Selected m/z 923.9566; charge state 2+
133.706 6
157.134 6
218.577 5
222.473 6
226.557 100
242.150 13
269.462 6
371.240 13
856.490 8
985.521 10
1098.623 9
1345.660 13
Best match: ALGMESC(+57.02)LEGIDSIPVR
Estimated confidence: 0.90
Modifications: carbamidomethylation on C7; Molecular formula: C77H131N21O27S2; Calculated monoisotopic mass: 1845.8965 Da; Bonds covered: 6 of 16; Protein match: Squalene monooxygenase (FOMPIDRAFT_1152955, S8EYN8); Observed mass: 1845.899 Da; Order not shown by the fragments: A1-G3, M4-E5, S6-C7, G10-I14, P15-R17
Peak annotations:
157.134 a2
242.150 b3
371.240 y3
856.490 y8
985.521 y9
1098.623 y10
1345.660 y12

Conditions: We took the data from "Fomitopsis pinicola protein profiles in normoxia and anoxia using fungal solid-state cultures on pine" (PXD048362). Sampled organism(s): Fomitopsis pinicola. Proteins were digested with trypsin. MS instrument: Orbitrap Exploris 480.